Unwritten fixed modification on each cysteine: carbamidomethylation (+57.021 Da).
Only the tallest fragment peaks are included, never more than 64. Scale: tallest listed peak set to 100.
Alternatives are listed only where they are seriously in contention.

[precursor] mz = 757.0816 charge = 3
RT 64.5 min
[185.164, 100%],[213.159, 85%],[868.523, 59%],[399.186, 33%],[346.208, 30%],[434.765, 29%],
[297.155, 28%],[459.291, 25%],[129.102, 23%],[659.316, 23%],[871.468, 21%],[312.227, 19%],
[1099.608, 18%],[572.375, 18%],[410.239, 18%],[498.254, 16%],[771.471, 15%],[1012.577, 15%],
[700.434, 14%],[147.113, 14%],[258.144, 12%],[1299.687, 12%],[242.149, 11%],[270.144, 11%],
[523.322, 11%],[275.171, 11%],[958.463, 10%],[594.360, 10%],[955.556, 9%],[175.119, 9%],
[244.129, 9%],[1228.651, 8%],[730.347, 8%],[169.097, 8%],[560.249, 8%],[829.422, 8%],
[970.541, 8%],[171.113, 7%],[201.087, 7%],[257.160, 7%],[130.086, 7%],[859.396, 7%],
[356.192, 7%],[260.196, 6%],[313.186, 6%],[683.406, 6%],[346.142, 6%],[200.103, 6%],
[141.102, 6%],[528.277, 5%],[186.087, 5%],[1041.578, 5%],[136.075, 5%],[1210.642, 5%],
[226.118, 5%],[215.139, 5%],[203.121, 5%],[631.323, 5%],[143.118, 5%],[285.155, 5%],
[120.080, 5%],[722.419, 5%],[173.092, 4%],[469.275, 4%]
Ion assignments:
y1 +K	147.113
y2 +Q	275.171
y3 +A	346.208
y4 +L	459.291
y5 +L	572.375
y6 +Q	700.434
y7 +A	771.471
y8 +P	868.523
y8^2+	434.765
y9 +S	955.556
y10 +G	1012.577
y11 +S	1099.608
y12 +E	1228.651
y13 +A	1299.687
b2 +VL	213.159
b3 +V	312.227
b8	871.468
b9 +V	970.541
b10 +A	1041.578
y1-H2O	129.102
y1-NH3	130.086
y2-H2O	257.160
y2-NH3	258.144
y6-NH3	683.406
y9-H2O^2+	469.275
y12-H2O	1210.642
a2	185.164
int PA-CO	141.102
int VA-CO	143.118
int PA	169.097
int VA	171.113
int AE-CO	173.092
int GQ	186.087
int AQ	200.103
int AE	201.087
int QL	242.149
int DK	244.129
int GQV	285.155
int PAQ	297.155
int AQL	313.186
int VMD	346.142
int GQVA	356.192
int PAQL	410.239
int PAQLL	523.322
int PAQLLA	594.360
What it could be: {"VLVMDKGQVAESGSPAQLLAQK": 0.99}
PTMs: none
Formula: C98H169N27O32S
Precursor error: +3.6 ppm
Bonds covered: 16 of 21
From protein: ATP-binding cassette sub-family C member 6 (ABCC6, O95255)
Position in protein: 1469-1490
Organism: Homo sapiens
Observed mass: 2268.223 Da
Residues whose order the peaks leave open: V1-L2, M4-Q8

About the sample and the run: The sample under study is from Homo sapiens. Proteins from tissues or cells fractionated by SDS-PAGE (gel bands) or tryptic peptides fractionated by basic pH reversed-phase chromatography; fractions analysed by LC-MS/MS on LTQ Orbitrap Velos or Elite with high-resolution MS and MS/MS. Proteins were proteolysed with trypsin. The data were collected using HCD fragmentation.